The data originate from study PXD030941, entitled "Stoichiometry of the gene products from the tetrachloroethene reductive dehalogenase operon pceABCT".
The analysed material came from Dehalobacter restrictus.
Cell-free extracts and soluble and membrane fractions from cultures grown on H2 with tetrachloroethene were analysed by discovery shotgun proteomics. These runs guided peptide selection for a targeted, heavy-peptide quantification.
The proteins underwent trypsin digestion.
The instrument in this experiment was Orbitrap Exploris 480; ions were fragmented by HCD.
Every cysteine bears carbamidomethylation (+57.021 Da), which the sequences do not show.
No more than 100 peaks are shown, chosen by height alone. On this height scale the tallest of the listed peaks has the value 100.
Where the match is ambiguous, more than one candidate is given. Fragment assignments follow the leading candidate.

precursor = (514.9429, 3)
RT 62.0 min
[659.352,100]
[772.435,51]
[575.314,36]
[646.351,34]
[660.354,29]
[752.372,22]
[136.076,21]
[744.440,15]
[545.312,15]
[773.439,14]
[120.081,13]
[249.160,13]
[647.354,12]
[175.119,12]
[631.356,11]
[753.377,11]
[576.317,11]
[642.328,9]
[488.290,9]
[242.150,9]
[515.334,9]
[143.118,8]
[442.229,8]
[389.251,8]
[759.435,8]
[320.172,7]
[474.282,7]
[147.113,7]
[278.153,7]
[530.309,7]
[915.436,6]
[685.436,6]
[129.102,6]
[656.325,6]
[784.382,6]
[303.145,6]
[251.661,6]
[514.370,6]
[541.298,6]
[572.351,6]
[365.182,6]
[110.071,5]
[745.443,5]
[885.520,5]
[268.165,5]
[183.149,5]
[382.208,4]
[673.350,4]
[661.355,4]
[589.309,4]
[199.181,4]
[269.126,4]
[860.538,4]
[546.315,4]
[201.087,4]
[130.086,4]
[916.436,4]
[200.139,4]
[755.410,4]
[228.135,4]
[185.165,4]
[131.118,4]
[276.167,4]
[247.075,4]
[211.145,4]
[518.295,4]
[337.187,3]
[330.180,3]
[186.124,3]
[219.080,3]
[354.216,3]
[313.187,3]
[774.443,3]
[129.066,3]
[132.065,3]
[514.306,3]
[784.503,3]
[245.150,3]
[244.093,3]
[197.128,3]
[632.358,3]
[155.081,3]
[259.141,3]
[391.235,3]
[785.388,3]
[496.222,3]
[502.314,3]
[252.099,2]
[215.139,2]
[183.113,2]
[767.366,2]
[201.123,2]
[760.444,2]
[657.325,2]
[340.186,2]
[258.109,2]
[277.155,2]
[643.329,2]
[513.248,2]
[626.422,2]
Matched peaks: 175.119 -> y1 | 276.167 -> y2 | 389.251 -> y3 | 518.295 -> y4 | 575.314 -> y5 | 646.351 -> y6 | 759.435 -> y7 | 242.150 -> b2 | 313.187 -> b3 | 442.229 -> b4 | 541.298 -> b5 | 656.325 -> b6 | 784.382 -> b7 | 259.141 -> y2-NH3 | 186.124 -> y3-H2O(2+) | 642.328 -> y12-H2O(2+) | 258.109 -> int(AGE) | 576.317 -> y5 isotope | 647.354 -> y6 isotope | 657.325 -> b6 isotope | 760.444 -> y7 isotope | 785.388 -> b7 isotope
Assignment: LQAEVDQLAGELTR, very strong, 99%
Modified residues: none; Protein: Flagellin (GQ588_11685, A0A857DKK6); Residues: 110-123; Neutral mass: 1541.807 Da; Order not fixed by the main ion series: L1-Q2
Probably mixed in: YRPLEIINGPLMK (3+, m/z 515.29): 147.113 -> y1 | 278.153 -> y2 | 320.172 -> b2 | 391.235 -> y3 | 488.290 -> y4 | 530.309 -> b4 | 545.312 -> y5 | 659.352 -> b5 | 772.435 -> b6 | 885.520 -> b7